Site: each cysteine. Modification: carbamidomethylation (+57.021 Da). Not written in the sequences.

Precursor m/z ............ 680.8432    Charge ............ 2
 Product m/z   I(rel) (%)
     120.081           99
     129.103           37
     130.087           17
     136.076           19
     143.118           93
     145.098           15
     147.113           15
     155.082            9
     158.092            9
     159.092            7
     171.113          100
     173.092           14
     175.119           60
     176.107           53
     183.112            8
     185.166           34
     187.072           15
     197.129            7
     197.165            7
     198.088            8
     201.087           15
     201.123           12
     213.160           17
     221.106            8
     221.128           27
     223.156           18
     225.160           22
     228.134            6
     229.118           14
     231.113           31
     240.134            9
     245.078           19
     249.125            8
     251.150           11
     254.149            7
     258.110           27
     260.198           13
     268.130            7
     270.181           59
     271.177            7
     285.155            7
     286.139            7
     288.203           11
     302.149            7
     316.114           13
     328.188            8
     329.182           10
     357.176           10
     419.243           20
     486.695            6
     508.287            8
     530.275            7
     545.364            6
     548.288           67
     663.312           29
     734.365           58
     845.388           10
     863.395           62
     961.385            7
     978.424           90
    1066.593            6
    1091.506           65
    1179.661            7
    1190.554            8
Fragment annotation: 175.119 [y1], 288.203 [y2], 419.243 [y3], 548.288 [y4], 663.312 [y5], 863.395 [y7], 978.424 [y8], 1091.506 [y9], 171.113 [b2], 270.181 [b3], 158.092 [y1-NH3], 271.177 [y2-NH3], 530.275 [y4-H2O], 845.388 [y7-H2O], 961.385 [y8-NH3], 143.118 [a2], 173.092 [internal EA-CO], 185.166 [internal LV-CO], 187.072 [internal AD], 201.087 [internal EA], 201.123 [internal LD-CO], 213.160 [internal LV], 229.118 [internal LD], 245.078 [internal DE], 316.114 [internal DEA], 328.188 [internal VLD]
Call: GLVLDEADEMLR (very strong, 99%)
Mods: none
Chemical formula: C57H97N15O21S
Calculated mass: 1359.6704 Da
Mass error: +1.1 ppm
Share of listed intensity explained: 57%
Organism: Proteus mirabilis
Observed mass: 1359.672 Da

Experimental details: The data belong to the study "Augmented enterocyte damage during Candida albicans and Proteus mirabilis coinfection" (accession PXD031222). Species listed for the study: Candida albicans and Proteus mirabilis HI4320. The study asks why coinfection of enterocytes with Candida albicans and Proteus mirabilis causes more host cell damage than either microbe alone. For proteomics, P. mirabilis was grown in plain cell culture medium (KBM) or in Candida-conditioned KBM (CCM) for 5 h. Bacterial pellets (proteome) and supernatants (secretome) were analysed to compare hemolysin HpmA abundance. Recorded for this sample: strain: HI4320; medium: KBM cell culture medium; treatment: none (unconditioned medium); time: 5 h. The peptides come from proteins digested with trypsin. The data come from Q Exactive HF.